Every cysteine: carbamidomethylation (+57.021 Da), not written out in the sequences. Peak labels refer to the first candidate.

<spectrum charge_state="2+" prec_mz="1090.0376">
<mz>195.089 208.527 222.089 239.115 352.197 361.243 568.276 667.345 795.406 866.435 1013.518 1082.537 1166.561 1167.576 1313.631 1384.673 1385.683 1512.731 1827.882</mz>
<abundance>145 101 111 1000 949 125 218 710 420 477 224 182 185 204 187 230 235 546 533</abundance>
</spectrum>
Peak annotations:
  361.24 y3 +TLK
  1166.56 y10
  1313.63 y11 +F
  1384.67 y12 +A
  1512.73 y13 +Q
  1827.88 y16 +SEV
  239.12 b2 +TH
  352.20 b3 +L
  568.28 b5 +SE
  667.35 b6 +V
  795.41 b7 +Q
  866.44 b8 +A
  1013.52 b9 +F
  1385.68 b12-H2O
  1167.58 y10 isotope
Sequence: THLSEVQAFFENQSEATLK
Confidence in the match: 90%
Not ruled out: -
Modifications: none
Formula: C96H147N25O33
Calculated mass: 2178.0593 Da
Explained intensity: 92%
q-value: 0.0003
Protein: Leucyl-cystinyl aminopeptidase (Lnpep, Q8C129)
Location: 978-996
Protein's organism: Mus musculus

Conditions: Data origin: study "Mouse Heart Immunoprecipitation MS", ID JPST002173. Taxon: Mus musculus. The proteins had been digested by trypsin. The instrument used was Q Exactive.